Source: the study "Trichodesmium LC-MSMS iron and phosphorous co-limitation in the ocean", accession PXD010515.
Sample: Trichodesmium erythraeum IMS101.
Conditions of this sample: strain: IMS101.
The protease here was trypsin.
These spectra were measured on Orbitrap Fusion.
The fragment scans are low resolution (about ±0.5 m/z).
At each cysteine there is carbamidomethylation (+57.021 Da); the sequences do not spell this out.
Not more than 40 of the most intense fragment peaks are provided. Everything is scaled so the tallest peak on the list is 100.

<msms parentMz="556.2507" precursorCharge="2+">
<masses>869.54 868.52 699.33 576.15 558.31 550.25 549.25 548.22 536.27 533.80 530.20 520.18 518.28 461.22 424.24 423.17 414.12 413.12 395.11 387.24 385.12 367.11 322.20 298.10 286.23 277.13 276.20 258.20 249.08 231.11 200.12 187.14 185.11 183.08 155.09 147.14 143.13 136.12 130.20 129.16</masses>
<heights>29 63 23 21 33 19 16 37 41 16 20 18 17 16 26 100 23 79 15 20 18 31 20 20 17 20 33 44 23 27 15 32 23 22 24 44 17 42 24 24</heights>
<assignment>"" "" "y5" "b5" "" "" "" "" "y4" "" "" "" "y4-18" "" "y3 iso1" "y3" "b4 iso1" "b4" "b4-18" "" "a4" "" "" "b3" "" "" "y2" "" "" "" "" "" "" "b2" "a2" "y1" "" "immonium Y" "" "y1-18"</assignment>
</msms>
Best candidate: [Gln->pyro-Glu]-QADDYIFEK
Probability correct: 99%
Precursor error: -0.1 ppm
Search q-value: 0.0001
Protein match: N-acyl-D-glucosamine 2-epimerase (Tery_5018, Q10UZ4)
Organism: Trichodesmium erythraeum
Neutral mass: 1110.487 Da
Residues the ladder does not order: Q1-A2